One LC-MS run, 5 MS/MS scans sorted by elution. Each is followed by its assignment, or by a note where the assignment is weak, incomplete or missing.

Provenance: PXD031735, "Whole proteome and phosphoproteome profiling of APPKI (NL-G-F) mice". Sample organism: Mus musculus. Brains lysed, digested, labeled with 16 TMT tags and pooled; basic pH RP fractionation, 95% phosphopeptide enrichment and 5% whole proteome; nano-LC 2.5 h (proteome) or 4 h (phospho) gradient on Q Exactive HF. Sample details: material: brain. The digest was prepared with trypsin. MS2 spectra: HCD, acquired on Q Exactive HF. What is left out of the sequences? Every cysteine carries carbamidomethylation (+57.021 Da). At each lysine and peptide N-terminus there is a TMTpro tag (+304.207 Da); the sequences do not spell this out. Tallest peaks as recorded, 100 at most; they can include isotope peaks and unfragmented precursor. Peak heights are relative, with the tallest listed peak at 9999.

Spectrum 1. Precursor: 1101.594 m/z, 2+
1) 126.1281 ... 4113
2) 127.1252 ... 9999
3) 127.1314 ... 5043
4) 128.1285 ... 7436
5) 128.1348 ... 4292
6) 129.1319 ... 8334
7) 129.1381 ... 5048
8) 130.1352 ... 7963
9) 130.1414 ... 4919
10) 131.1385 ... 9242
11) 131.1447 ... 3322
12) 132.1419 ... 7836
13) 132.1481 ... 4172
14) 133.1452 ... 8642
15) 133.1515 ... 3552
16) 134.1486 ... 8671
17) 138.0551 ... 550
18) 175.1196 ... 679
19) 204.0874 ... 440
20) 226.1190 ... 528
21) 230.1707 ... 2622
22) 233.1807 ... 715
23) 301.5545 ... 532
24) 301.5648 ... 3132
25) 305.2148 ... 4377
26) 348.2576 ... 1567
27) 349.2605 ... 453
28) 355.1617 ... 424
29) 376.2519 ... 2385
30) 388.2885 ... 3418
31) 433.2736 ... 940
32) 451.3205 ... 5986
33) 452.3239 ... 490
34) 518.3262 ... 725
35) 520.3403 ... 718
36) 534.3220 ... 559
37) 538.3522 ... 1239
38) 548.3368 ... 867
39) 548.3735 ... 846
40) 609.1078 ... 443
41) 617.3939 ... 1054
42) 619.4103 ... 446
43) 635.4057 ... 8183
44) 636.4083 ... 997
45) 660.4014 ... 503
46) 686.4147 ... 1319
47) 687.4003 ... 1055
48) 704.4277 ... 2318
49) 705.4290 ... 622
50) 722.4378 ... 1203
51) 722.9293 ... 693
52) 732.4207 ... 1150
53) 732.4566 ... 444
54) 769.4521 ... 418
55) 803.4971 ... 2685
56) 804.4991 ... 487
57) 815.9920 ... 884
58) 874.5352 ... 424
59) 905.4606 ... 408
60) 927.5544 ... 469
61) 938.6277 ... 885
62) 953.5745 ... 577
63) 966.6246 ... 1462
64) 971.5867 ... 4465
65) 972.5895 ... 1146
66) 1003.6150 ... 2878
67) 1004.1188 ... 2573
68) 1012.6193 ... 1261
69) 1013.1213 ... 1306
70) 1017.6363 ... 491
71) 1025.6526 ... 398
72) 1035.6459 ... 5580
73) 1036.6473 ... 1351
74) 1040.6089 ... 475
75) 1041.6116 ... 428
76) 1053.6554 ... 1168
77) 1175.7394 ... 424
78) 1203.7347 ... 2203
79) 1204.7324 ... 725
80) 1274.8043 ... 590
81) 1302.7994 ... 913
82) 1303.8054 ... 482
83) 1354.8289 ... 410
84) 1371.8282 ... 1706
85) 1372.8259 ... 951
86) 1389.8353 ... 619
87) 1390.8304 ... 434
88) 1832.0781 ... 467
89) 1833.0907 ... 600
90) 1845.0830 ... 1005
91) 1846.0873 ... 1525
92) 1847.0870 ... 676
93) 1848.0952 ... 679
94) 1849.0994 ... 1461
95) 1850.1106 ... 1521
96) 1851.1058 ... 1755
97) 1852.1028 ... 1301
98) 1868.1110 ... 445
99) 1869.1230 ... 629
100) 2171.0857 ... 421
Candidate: AGTKS[Phospho]PAVS[Phospho]PSK
P(correct): 0.99
Competing matches: none found
Matched peaks:
tag reporter 126.13
tag reporter 127.13
tag reporter 127.13
tag reporter 128.13
tag reporter 128.13
tag reporter 129.13
tag reporter 129.14
tag reporter 130.14
tag reporter 130.14
tag reporter 131.14
tag reporter 131.14
tag reporter 132.14
tag reporter 132.15
tag reporter 133.15
tag reporter 133.15
tag reporter 134.15
tag ion 305.21
a1 348.26
a1 13C 349.26
b1 376.25
b2 433.27
y1 451.32
y1 13C 452.32
y2-H2O 520.34
b3 534.32
y2 538.35
y3-H2O 617.39
y3 635.41
y3 13C 636.41
y4-H3PO4 704.43
y4-H3PO4 13C 705.43
y5-H3PO4 803.50
y5-H3PO4 13C 804.50
y6-H3PO4 874.54
y11-NH3^2 905.46
a4 938.63
b4 966.62
y7-H3PO4 971.59
y7-H3PO4 13C 972.59
b5-H3PO4 1035.65
b5-H3PO4 13C 1036.65
b7-H3PO4 1203.73
b7-H3PO4 13C 1204.73
b8-H3PO4 1302.80
b8-H3PO4 13C 1303.81

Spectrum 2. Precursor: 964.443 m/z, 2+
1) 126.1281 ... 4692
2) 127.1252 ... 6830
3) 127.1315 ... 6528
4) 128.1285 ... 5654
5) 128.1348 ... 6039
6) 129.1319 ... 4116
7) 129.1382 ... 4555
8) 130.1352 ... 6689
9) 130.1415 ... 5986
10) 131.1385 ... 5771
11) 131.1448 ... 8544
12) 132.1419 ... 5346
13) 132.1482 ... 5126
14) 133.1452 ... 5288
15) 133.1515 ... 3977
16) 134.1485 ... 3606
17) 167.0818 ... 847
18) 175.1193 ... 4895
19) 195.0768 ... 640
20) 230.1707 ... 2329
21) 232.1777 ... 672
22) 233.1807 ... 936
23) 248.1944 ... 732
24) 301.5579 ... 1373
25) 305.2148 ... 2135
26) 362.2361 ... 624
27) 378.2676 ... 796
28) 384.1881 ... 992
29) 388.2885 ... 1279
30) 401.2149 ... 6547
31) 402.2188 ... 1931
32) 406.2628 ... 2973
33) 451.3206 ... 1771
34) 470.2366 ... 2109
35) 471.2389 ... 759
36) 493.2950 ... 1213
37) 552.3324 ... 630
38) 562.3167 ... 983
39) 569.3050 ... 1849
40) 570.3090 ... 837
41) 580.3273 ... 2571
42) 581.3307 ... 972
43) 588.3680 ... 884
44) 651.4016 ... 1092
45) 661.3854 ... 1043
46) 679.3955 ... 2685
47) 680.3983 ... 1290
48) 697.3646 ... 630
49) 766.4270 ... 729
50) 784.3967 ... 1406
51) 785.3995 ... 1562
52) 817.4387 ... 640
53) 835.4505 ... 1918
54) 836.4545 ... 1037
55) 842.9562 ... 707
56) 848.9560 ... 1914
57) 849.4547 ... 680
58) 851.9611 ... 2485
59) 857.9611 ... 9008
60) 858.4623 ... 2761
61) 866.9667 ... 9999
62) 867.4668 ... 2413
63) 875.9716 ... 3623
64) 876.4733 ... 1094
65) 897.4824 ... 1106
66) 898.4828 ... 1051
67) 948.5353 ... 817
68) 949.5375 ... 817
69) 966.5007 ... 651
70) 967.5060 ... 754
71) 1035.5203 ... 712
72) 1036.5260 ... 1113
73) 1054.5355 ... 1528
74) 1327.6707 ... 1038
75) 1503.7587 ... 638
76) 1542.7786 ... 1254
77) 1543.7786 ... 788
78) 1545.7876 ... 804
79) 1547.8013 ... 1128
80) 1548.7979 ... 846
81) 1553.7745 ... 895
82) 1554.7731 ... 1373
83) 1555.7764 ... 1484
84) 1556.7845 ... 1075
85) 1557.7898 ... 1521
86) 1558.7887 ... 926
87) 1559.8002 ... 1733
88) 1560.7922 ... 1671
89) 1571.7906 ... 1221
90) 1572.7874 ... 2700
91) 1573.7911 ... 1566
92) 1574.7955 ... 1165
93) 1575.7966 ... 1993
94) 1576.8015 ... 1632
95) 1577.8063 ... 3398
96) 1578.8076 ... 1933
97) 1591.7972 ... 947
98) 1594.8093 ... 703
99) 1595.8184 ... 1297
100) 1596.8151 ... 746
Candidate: TSSVSS[Phospho]ISQVS[Phospho]PER
P(correct): 0.98
Competing matches: none found
Matched peaks:
tag reporter 126.13
tag reporter 127.13
tag reporter 127.13
tag reporter 128.13
tag reporter 128.13
tag reporter 129.13
tag reporter 129.14
tag reporter 130.14
tag reporter 130.14
tag reporter 131.14
tag reporter 131.14
tag reporter 132.14
tag reporter 132.15
tag reporter 133.15
tag reporter 133.15
tag reporter 134.15
y1 175.12
tag ion 305.21
a1 378.27
y3-NH3 384.19
y3 401.21
y3 13C 402.22
b1 406.26
y4-H3PO4 470.24
y4-H3PO4 13C 471.24
b2 493.30
a3 552.33
b3-H2O 562.32
y5-H3PO4 569.31
y5-H3PO4 13C 570.31
b3 580.33
b3 13C 581.33
a4 651.40
b4-H2O 661.39
b4 679.40
b4 13C 680.40
y6-H3PO4 697.36
b5 766.43
y7-H3PO4 784.40
b6-H3PO4 835.45
b6-H3PO4 13C 836.45
y8-H3PO4 897.48
y8-H3PO4 13C 898.48
b7-H3PO4 948.54
b7-H3PO4 13C 949.54

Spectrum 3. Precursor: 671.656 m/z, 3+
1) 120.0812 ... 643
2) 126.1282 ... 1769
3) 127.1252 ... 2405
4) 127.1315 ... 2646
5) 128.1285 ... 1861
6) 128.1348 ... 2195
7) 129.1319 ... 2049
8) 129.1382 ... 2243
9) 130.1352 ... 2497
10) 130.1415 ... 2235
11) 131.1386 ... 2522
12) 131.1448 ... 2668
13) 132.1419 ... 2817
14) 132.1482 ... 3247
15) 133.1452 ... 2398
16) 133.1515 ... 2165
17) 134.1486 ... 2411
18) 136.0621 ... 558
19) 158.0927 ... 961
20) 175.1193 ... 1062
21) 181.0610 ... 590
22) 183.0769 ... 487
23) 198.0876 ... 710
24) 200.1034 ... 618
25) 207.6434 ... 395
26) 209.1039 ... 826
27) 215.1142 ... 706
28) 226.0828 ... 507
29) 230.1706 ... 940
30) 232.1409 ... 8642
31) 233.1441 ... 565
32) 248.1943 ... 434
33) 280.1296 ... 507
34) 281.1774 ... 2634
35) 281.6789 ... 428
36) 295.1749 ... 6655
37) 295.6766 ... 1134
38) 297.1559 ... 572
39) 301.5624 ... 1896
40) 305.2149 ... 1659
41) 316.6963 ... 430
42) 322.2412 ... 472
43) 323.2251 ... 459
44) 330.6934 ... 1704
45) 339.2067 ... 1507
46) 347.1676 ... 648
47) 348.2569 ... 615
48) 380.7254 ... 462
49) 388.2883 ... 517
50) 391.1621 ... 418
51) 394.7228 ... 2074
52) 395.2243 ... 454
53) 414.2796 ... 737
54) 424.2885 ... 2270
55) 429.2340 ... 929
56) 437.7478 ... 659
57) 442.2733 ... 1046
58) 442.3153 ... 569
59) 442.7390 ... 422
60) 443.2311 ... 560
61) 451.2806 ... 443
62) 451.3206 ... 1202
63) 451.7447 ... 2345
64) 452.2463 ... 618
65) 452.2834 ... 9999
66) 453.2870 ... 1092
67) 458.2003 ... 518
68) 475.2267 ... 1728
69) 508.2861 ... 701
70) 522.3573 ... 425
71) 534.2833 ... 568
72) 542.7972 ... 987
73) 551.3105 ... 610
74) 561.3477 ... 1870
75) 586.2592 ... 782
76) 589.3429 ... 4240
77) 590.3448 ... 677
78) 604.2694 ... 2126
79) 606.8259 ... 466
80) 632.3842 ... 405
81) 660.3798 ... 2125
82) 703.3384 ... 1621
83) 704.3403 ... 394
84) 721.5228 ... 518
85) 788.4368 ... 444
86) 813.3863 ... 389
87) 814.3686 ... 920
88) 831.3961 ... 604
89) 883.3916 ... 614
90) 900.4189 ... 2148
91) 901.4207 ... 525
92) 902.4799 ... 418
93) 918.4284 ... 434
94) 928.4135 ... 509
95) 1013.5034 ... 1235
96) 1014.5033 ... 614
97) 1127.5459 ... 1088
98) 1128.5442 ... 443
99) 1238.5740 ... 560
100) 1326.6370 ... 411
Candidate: FHAQNLS[Phospho]QVEQDGR
P(correct): 0.99
Competing matches: none found
Matched peaks:
F immonium 120.08
tag reporter 126.13
tag reporter 127.13
tag reporter 127.13
tag reporter 128.13
tag reporter 128.13
tag reporter 129.13
tag reporter 129.14
tag reporter 130.14
tag reporter 130.14
tag reporter 131.14
tag reporter 131.14
tag reporter 132.14
tag reporter 132.15
tag reporter 133.15
tag reporter 133.15
tag reporter 134.15
y1-NH3 158.09
y1 175.12
internal-AQ 200.10
internal-HA 209.10
y2-NH3 215.11
y2 232.14
y2 13C 233.14
b2^2 295.17
b2^2 13C 295.68
tag ion 305.21
b3^2 330.69
y3 347.17
b4^2 394.72
b4^2 13C 395.22
a1 424.29
b5-H2O^2 442.74
b5-NH3^2 443.23
b5^2 451.74
b5^2 13C 452.25
b1 452.28
b1 13C 453.29
y4-NH3 458.20
y4 475.23
b6^2 508.29
b7-H3PO4^2 542.80
a2 561.35
y5-H2O 586.26
b2 589.34
b2 13C 590.34
y5 604.27
b8-H3PO4^2 606.83
a3 632.38
b3 660.38
y6 703.34
y6 13C 704.34
b4 788.44
y7-H2O 813.39
y7-NH3 814.37
y7 831.40
y8-H3PO4 900.42
y8-H3PO4 13C 901.42
b5 902.48
y9-H3PO4 1013.50
y9-H3PO4 13C 1014.50
y10-H3PO4 1127.55
y10-H3PO4 13C 1128.54
y12-H3PO4 1326.64

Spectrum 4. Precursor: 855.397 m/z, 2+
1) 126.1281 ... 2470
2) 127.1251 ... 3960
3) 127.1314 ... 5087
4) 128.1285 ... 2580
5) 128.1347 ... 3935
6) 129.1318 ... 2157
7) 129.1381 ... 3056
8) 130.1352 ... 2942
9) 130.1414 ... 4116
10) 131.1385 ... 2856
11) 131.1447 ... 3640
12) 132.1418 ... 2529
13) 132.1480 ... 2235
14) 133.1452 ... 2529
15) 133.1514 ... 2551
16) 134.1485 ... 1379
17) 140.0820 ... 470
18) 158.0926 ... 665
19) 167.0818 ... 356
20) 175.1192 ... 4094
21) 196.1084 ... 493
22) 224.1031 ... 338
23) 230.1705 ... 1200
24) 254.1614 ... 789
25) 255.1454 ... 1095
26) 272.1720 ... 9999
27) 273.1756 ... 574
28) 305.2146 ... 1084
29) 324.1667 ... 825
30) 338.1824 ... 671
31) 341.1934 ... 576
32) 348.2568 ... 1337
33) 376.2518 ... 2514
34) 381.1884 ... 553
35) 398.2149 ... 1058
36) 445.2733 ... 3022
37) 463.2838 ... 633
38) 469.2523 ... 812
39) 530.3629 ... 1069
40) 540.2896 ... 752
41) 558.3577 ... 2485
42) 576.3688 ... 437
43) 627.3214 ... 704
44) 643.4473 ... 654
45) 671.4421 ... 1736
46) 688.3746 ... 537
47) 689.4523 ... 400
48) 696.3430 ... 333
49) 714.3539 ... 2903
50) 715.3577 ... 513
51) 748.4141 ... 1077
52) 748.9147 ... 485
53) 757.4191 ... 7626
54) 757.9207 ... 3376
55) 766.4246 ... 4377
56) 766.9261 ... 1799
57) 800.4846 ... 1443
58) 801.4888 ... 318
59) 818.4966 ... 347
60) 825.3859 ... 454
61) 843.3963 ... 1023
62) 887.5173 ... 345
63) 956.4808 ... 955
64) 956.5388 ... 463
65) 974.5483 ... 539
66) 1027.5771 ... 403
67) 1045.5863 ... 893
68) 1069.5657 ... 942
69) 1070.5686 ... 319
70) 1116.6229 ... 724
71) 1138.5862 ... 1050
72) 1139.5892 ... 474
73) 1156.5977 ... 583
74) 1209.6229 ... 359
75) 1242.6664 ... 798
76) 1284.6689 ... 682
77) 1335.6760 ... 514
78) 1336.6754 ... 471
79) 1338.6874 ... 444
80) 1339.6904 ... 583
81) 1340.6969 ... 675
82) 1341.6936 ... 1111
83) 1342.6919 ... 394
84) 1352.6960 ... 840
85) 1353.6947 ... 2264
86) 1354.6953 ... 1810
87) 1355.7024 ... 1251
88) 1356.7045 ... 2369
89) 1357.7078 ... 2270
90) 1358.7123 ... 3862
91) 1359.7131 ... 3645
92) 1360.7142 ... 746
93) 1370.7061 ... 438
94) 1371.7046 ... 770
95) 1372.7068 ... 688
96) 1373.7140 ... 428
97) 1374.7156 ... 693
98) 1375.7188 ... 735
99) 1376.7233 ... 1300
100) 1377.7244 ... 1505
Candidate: AS[Phospho]LLESSAAGS[Phospho]PR
P(correct): 0.99
Competing matches: none found
Matched peaks:
tag reporter 126.13
tag reporter 127.13
tag reporter 127.13
tag reporter 128.13
tag reporter 128.13
tag reporter 129.13
tag reporter 129.14
tag reporter 130.14
tag reporter 130.14
tag reporter 131.14
tag reporter 131.14
tag reporter 132.14
tag reporter 132.15
tag reporter 133.15
tag reporter 133.15
tag reporter 134.15
y1-NH3 158.09
y1 175.12
y2-H2O 254.16
y2-NH3 255.15
y2 272.17
y2 13C 273.18
tag ion 305.21
y3-H3PO4 341.19
a1 348.26
b1 376.25
y4-H3PO4 398.21
b2-H3PO4 445.27
y5-H3PO4 469.25
y6-H3PO4 540.29
b3-H3PO4 558.36
y7-H3PO4 627.32
b4-H3PO4 671.44
y8-H3PO4 714.35
y8-H3PO4 13C 715.36
b5-H3PO4 800.48
b5-H3PO4 13C 801.49
y9-H3PO4 843.40
b6-H3PO4 887.52
y10-H3PO4 956.48
b7-H3PO4 974.55
b8-H3PO4 1045.59
y11-H3PO4 1069.57
y11-H3PO4 13C 1070.57
b9-H3PO4 1116.62

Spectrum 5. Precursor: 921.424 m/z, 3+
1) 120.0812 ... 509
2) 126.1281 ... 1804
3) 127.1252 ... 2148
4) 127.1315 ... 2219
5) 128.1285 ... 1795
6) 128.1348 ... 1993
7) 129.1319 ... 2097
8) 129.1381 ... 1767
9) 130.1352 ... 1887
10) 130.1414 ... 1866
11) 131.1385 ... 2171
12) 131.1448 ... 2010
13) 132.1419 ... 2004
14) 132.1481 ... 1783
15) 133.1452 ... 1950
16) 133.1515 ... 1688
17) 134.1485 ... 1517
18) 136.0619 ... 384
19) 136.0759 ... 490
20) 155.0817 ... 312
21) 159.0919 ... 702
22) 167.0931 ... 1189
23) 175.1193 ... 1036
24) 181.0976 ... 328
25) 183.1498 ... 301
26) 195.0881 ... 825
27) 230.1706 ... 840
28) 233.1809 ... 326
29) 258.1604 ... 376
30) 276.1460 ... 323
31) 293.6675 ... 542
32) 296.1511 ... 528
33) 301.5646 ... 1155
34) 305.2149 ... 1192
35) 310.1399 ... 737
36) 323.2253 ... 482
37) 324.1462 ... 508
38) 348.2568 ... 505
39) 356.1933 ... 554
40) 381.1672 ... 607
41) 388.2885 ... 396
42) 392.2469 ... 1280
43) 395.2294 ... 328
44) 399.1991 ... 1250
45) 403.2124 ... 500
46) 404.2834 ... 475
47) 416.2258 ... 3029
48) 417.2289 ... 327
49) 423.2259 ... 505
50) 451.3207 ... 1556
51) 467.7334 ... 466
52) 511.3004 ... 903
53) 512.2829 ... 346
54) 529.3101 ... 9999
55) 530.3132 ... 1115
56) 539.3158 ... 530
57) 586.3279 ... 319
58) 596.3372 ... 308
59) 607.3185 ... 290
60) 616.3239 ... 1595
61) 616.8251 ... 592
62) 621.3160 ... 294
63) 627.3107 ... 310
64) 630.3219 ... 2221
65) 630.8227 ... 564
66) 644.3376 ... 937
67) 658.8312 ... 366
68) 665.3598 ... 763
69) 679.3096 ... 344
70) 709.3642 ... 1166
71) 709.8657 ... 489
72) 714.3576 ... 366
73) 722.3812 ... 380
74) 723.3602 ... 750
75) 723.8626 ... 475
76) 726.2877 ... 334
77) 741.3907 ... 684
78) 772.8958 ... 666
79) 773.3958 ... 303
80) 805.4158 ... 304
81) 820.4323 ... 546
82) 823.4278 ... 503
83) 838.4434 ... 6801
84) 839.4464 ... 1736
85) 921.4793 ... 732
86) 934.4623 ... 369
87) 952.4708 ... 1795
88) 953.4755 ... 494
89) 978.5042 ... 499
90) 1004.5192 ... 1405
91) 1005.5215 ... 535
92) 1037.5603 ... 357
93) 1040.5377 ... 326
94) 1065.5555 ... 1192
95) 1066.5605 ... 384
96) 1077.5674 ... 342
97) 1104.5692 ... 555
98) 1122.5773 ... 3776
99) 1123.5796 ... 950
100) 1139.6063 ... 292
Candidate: SFGS[Phospho]GTELGHWVTT[Phospho]PPDIPGSR
P(correct): 0.55
Competing matches: SFGSGT[Phospho]ELGHWVTT[Phospho]PPDIPGSR (confidence 0.25); SFGS[Phospho]GTELGHWVT[Phospho]TPPDIPGSR (confidence 0.15); SFGSGT[Phospho]ELGHWVT[Phospho]TPPDIPGSR (confidence 0.05)
The doubt is over which residue is modified.
Matched peaks for the first candidate:
F immonium 120.08
tag reporter 126.13
tag reporter 127.13
tag reporter 127.13
tag reporter 128.13
tag reporter 128.13
tag reporter 129.13
tag reporter 129.14
tag reporter 130.14
tag reporter 130.14
tag reporter 131.14
tag reporter 131.14
tag reporter 132.14
tag reporter 132.15
tag reporter 133.15
tag reporter 133.15
tag reporter 134.15
internal-PG 155.08
W immonium 159.09
internal-GH-CO 167.09
y1 175.12
internal-GH 195.09
internal-HW-CO 296.15
tag ion 305.21
internal-PPD 310.14
internal-HW 324.15
internal-GHW 381.17
b1 392.25
y4-NH3 399.20
y4 416.23
y4 13C 417.23
internal-PPDI 423.23
y5-H2O 511.30
y5-NH3 512.28
y5 529.31
y5 13C 530.31
b2 539.32
b3 596.34
y6-NH3 627.31
b10-H3PO4^2 630.32
b10-H3PO4^2 13C 630.82
y6 644.34
b4-H3PO4 665.36
b10^2 679.31
b5-H3PO4 722.38
b11-H3PO4^2 723.36
b11-H3PO4^2 13C 723.86
y7 741.39
b12-H3PO4^2 772.90
b12-H3PO4^2 13C 773.40
y8-H2O 820.43
b6-H3PO4 823.43
y8 838.44
y8 13C 839.45
b7-H3PO4 952.47
b7-H3PO4 13C 953.48
b8-H3PO4 1065.56
b8-H3PO4 13C 1066.56
b9-H3PO4 1122.58
b9-H3PO4 13C 1123.58